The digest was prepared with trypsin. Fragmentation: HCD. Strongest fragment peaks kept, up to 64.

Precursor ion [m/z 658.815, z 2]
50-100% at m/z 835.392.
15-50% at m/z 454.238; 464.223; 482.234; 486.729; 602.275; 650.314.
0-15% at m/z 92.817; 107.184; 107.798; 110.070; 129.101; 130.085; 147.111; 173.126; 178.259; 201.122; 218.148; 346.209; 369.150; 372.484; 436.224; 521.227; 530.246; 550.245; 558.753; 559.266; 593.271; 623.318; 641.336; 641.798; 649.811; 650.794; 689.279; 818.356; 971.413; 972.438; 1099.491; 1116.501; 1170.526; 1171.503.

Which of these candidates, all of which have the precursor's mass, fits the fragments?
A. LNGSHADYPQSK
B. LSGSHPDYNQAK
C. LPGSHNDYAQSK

It's B: LSGSHPDYNQAK. Matched b and y ions by option: 3 for A, 17 for B and 3 for C.

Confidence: 99%
Fragment assignments: [(110.070, "imm. H"), (129.101, "y1-18"), (130.085, "y1-17"), (147.111, "y1"), (173.126, "a2"), (201.122, "b2"), (218.148, "y2"), (346.209, "y3"), (369.150, "int SGSH"), (454.238, "a5"), (464.223, "b5-18"), (482.234, "b5"), (486.729, "y8^2"), (530.246, "y9^2"), (550.245, "b10^2"), (558.753, "y10^2"), (593.271, "y11-18^2"), (602.275, "y11^2"), (623.318, "y5"), (649.811, "p-18^2"), (650.314, "p-17^2"), (818.356, "y7-17"), (835.392, "y7"), (971.413, "b9"), (972.438, "y8"), (1099.491, "b10"), (1116.501, "y10"), (1170.526, "b11")]